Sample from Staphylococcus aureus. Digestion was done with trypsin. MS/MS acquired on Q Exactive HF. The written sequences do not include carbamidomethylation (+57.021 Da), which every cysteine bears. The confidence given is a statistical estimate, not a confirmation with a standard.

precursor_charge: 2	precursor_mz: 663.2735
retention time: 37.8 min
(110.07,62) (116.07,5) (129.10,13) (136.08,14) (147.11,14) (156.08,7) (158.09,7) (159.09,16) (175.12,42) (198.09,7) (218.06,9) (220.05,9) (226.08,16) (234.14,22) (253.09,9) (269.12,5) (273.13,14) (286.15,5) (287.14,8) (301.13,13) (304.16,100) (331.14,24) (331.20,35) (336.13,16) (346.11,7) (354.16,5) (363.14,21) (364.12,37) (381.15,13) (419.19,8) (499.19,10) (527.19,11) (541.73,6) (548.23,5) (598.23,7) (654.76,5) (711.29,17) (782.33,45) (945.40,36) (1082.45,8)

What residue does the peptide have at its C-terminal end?
Arginine, i.e. R.

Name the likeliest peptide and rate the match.
QDHYAYEDER
Est. probability: 99%

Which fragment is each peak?
110.07 immonium H
136.08 immonium Y
158.09 y(1)-17
175.12 y(1)
226.08 b(2)-18
253.09 internal-DH
273.13 internal-HY-28
286.15 y(2)-18
287.14 y(2)-17
301.13 internal-HY
304.16 y(2)
363.14 b(3)-18
364.12 b(3)-17
381.15 b(3)
419.19 y(3)
527.19 b(4)-17
541.73 y(8)^2
548.23 y(4)
598.23 b(5)-17
654.76 precursor-17^2
711.29 y(5)
782.33 y(6)
945.40 y(7)
1082.45 y(8)

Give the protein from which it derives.
ABC transporter ATP-binding protein (yheS_1, A0A2S6DH91), residues 71 to 80; it is shared, with other genes numbering 8.

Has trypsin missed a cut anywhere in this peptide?
There are none.

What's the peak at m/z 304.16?
The ion observed at m/z 304.16 is y(2). It represents the last 2 residues (ER), charge 1+.